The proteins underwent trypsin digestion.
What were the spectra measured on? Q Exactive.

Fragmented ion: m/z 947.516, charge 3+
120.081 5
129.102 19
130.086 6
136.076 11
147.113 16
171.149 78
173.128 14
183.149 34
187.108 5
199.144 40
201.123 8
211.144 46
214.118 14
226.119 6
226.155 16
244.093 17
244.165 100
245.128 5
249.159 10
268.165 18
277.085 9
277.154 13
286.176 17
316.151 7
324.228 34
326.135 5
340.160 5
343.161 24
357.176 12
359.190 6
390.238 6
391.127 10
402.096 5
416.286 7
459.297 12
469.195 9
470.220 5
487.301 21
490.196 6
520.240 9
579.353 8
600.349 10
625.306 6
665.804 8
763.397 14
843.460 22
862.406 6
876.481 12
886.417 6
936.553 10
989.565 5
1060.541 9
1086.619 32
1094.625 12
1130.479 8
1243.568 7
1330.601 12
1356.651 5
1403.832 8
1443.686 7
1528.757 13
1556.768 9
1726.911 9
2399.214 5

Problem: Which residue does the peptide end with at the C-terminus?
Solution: Lysine, K.

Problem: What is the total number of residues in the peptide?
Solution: It has 24 residues.

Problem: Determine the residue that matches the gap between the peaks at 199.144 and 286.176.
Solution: Measured gap 87.032 versus residue mass 87.032: a match to serine (S).

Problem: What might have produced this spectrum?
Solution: VVSLDENFRPQNELIPLLYIQDPK
Confidence: very high

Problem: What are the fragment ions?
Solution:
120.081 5 immonium F
129.102 19 y1-H2O
130.086 6 y1-NH3
136.076 11 immonium Y
147.113 16 y1
171.149 78 a2
173.128 14 int. SL-CO
183.149 34 int. IP-CO
187.108 5 int. VS
199.144 40 b2
201.123 8 int. SL
211.144 46 int. IP
214.118 14 ?
226.119 6 int. PQ
226.155 16 y2-H2O
244.093 17 int. EN
244.165 100 y2
245.128 5 ?
249.159 10 int. LY-CO
268.165 18 b3-H2O
277.085 9 ?
277.154 13 int. LY
286.176 17 b3
316.151 7 int. SLD
324.228 34 int. LIP
326.135 5 ?
340.160 5 int. PQN
343.161 24 ?
357.176 12 int. NEL
359.190 6 y3
390.238 6 int. LLY
391.127 10 ?
402.096 5 ?
416.286 7 ?
459.297 12 ?
469.195 9 ?
470.220 5 y4-NH3
487.301 21 ?
490.196 6 ?
520.240 9 int. YIQD
579.353 8 ?
600.349 10 y10(2+)
625.306 6 ?
665.804 8 ?
763.397 14 y6
843.460 22 ?
862.406 6 ?
876.481 12 y7
886.417 6 ?
936.553 10 ?
989.565 5 y8
1060.541 9 b9
1086.619 32 y9
1094.625 12 ?
1130.479 8 ?
1243.568 7 ?
1330.601 12 ?
1356.651 5 ?
1403.832 8 ?
1443.686 7 ?
1528.757 13 ?
1556.768 9 ?
1726.911 9 ?
2399.214 5 ?

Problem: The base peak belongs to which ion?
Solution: The ion observed at m/z 244.165 is y2. It represents the last 2 residues (PK), charge 1+.